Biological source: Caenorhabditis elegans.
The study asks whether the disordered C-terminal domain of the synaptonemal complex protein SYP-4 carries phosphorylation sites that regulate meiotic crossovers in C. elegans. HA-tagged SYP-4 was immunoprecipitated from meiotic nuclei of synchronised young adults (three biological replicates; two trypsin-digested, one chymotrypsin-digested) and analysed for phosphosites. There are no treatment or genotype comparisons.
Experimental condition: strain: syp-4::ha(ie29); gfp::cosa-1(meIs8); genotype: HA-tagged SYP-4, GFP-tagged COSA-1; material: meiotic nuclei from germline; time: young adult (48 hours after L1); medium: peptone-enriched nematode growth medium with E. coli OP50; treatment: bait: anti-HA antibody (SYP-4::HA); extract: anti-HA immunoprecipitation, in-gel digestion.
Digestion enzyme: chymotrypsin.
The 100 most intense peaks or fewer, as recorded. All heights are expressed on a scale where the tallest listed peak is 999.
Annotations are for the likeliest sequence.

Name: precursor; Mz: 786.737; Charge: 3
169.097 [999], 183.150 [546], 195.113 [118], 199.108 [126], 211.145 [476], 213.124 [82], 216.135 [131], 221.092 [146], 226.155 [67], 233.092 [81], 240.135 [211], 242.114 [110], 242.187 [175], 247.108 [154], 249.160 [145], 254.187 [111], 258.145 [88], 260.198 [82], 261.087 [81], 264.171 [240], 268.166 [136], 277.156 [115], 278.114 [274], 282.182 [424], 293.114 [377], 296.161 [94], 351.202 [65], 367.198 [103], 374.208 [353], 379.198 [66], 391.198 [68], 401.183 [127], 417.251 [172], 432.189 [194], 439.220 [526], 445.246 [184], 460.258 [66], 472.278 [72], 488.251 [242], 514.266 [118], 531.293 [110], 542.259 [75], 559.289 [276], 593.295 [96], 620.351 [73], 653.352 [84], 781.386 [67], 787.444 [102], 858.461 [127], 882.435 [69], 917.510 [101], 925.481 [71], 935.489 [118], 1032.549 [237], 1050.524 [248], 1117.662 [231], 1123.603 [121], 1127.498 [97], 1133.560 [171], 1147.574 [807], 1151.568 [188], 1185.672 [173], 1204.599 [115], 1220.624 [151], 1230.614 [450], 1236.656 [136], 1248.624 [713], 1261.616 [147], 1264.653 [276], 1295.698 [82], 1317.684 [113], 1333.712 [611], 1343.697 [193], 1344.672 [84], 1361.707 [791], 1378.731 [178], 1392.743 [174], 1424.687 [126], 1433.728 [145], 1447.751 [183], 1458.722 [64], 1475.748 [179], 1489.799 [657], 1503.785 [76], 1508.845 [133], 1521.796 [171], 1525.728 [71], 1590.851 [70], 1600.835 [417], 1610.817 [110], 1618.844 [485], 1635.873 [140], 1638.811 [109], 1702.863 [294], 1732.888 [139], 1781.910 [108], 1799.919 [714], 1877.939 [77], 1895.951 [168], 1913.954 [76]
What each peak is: 439.220 y3 +KEY, 653.352 y5 +TL, 542.259 y9++, 1433.728 y12 +PRP, 1702.863 y15 +PTA, 1799.919 y16 +P, 1913.954 y17 +N, 169.097 b2 +AP, 282.182 b3 +I, 445.246 b4 +Y, 559.289 b5 +N, 925.481 b9, 293.114 y2-H2O, 1781.910 y16-H2O, 1895.951 y17-H2O, 264.171 b3-H2O, 254.187 a3, 417.251 a4, 531.293 a5, 296.161 int PPT, 367.198 int PPTA, 374.208 int PIY, 391.198 int IYN, 472.278 int TLKE, 488.251 int PIYN, 620.351 int PPTAPR
Leading candidate: APIYNPPTAPRPVTDDTLKEY - almost certain
Elemental formula: C107H164N26O34
Calculated monoisotopic mass: 2357.1903 Da
Share of listed intensity explained: 30%
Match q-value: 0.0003
Protein: La-related protein 1 (larp-1, D5MCN2)
Taxon: Caenorhabditis elegans
Neutral mass: 2357.189 Da